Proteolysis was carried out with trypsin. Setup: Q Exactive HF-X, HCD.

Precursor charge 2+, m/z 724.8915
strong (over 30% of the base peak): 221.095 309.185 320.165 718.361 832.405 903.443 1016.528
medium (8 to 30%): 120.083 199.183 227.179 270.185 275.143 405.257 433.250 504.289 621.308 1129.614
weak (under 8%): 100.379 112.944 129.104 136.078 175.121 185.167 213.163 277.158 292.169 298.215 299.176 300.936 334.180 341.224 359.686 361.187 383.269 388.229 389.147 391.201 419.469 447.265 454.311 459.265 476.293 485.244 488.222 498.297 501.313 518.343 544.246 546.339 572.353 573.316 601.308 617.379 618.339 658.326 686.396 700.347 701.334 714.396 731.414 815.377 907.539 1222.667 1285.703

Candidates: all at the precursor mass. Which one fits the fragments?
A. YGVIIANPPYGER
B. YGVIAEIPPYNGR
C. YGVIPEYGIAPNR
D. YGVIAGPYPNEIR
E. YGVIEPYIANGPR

The answer is YGVIIANPPYGER, option A.

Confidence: 99%
Peak assignments: 718.36 is y6; 903.44 is y8; 320.17 is b3; 1016.53 is y9; 832.41 is y7; 221.10 is b2; 433.25 is b4; 405.26 is a4; 1129.61 is y10; 199.18 is internal II-CO; 227.18 is internal II; 270.19 is internal GVI; 621.31 is y5; 136.08 is imm. Y; 175.12 is y1; 359.69 is y6^2; 701.33 is y6-NH3; 518.34 is a5; 185.17 is internal VI-CO; 383.27 is internal GVII; 292.17 is a3; 617.38 is b6; 546.34 is b5; 213.16 is internal VI; 700.35 is y6-H2O; 714.40 is b7-NH3; 361.19 is y3; 731.41 is b7; 298.22 is internal IIA; 815.38 is y7-NH3; 299.18 is internal IAN; 544.25 is internal PPYGE; 1285.70 is y12